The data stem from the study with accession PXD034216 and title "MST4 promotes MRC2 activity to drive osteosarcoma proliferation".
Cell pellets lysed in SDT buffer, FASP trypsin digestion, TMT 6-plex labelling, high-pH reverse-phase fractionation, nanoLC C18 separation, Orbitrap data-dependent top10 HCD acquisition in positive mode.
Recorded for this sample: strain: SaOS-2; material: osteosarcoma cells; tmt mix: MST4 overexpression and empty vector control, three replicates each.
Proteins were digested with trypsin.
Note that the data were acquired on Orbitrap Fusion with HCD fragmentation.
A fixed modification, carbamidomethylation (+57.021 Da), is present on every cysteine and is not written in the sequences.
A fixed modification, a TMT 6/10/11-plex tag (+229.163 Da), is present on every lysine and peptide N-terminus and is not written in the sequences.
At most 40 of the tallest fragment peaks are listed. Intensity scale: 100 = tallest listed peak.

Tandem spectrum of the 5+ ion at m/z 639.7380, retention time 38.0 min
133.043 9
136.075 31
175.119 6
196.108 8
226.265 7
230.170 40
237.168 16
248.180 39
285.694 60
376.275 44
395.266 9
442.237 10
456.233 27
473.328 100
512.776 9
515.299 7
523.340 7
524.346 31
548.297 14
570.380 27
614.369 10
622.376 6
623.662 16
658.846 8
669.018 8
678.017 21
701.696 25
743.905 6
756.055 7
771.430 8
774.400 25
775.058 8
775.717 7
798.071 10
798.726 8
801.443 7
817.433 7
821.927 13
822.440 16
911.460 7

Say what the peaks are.
| m/z | ion |
|---|---|
| 376.275 | y1 |
| 473.328 | y2 |
| 237.168 | y2++ |
| 570.380 | y3 |
| 285.694 | y3++ |
| 515.299 | b3 |
| 614.369 | b4 |
| 774.400 | b5 |
| 911.460 | b6 |
| 456.233 | b6++ |
| 512.776 | b7++ |
| 548.297 | b10+++ |
| 623.662 | b12+++ |
| 678.017 | b13+++ |
| 701.696 | b14+++ |
| 756.055 | b15+++ |
| 775.058 | b16+++ |
| 133.043 | imm(C(cam)) |
| 136.075 | imm(Y) |
| 230.170 | whole tag |

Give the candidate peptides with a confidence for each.
VGEVCHITCKPEYAYGSAGSPPK, 0.99